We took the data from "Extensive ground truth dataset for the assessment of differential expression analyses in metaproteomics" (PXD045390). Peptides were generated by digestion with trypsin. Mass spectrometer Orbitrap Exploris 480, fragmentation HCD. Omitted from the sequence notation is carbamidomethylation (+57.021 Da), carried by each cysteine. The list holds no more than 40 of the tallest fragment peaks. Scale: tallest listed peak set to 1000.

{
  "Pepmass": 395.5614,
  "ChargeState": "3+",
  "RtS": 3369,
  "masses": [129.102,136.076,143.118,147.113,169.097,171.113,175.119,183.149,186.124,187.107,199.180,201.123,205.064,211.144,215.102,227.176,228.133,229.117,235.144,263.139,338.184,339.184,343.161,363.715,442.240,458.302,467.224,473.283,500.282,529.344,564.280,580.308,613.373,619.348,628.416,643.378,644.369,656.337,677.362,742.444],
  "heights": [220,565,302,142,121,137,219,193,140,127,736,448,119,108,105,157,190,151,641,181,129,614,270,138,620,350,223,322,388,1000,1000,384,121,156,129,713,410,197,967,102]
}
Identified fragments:
- y1 +K, 147.113
- y4 +PTL, 458.302
- y5 +A, 529.344
- y6 +D, 644.369
- b4, 442.240
- b6 +VD, 656.337
- y1-H2O, 129.102
- internal GVDA, 343.161
Interpretation: RIDGVDAPTLK
Assignment confidence: very high
Calculated mass: 1183.6561 Da
Matched intensity: 24%
Bonds covered: 5 of 10
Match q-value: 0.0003
Measured neutral mass: 1183.662 Da
Order not shown by the fragments: R1-G4, P8-L10